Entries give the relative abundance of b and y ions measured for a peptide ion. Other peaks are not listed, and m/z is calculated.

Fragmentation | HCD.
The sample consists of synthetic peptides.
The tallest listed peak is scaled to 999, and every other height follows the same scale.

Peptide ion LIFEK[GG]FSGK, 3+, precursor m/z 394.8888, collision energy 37
147.113	320	y1
204.134	549	y2
227.175	210	b2
291.166	999	y3
405.211	50	y6^2+
438.235	949	y4
680.373	280	y5
809.415	170	y6
956.484	40	y7

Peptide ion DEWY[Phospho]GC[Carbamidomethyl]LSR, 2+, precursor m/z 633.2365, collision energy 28
175.119	110	y1
245.077	170	b2
262.151	180	y2
375.235	100	y3
431.156	100	b3
511.202	999	y7^2+
535.266	100	y4
592.287	769	y5
674.186	30	b4
835.317	899	y6
1004.322	20	b7
1021.396	500	y7

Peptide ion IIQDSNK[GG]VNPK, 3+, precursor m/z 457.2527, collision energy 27
147.113	90	y1
227.175	410	b2
244.166	999	y2
350.211	80	y5^2+
355.234	60	b3
358.208	729	y3
407.233	70	y6^2+
450.749	170	y7^2+
457.277	739	y4
470.261	50	b4
508.262	150	y8^2+
557.293	30	b5
572.291	709	y9^2+
628.833	899	y10^2+
699.415	190	y5
813.458	100	y6
900.490	290	y7
913.474	20	b7
1015.517	509	y8
1143.575	20	y9

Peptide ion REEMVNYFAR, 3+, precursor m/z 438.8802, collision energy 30
175.119	240	y1
246.156	290	y2
278.648	10	y4^2+
286.151	60	b2
393.224	400	y3
415.194	749	b3
546.234	999	b4
556.288	370	y4
645.302	260	b5
670.331	529	y5
759.345	240	b6
769.399	50	y6
922.409	20	b7

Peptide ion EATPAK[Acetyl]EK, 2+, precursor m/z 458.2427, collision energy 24
147.113	100	y1
201.087	110	b2
276.155	30	y2
302.135	80	b3
307.679	899	y5^2+
358.203	270	y6^2+
446.261	100	y3
517.298	140	y4
614.351	999	y5
715.398	180	y6